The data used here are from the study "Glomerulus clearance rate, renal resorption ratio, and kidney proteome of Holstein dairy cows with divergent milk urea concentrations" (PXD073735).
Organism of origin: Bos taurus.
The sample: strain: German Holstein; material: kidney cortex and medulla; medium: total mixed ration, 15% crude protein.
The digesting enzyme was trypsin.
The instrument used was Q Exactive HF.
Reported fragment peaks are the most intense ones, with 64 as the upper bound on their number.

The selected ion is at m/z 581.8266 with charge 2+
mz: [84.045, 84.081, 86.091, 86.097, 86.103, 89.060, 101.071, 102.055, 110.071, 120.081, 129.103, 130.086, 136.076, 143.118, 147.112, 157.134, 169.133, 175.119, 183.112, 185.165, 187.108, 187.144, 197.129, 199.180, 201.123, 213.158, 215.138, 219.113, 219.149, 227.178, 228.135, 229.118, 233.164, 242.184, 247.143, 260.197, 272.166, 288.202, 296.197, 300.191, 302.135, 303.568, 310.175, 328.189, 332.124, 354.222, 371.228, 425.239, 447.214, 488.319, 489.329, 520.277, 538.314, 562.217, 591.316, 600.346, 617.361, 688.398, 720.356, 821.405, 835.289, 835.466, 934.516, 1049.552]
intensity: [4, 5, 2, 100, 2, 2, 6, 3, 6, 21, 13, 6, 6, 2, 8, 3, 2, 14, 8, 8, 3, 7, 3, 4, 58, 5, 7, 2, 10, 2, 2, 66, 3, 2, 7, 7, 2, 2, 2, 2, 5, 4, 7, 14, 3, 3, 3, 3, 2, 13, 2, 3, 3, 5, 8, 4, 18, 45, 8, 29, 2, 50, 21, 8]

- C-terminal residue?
  Arginine, written R.

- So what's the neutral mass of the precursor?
  Subtract 1.00728 from the m/z and multiply the result by 2: 1161.639 Da.

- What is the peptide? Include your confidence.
  LDVFAESLIR
Probability: 0.99
Other candidates: n/a

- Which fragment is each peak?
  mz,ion
86.097,immonium L/I
229.118,b2
201.123,a2
835.466,y7
688.398,y6
120.081,immonium F
617.361,y5
175.119,y1
328.189,b3
488.319,y4
219.149,int VF-CO
1049.552,y9
247.143,int VF
310.175,b3-H2O
84.045,immonium E-H2O
102.055,immonium E
219.113,int FA
300.191,a3
288.202,y2

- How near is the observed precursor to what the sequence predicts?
  The expected m/z is 581.8270, making the error -0.6 ppm.

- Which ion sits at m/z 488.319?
  m/z 488.319 is due to y4, that is, the last 4 residues (SLIR), charge 1+.

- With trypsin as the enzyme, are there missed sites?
  No.

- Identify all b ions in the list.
  b2 and b3.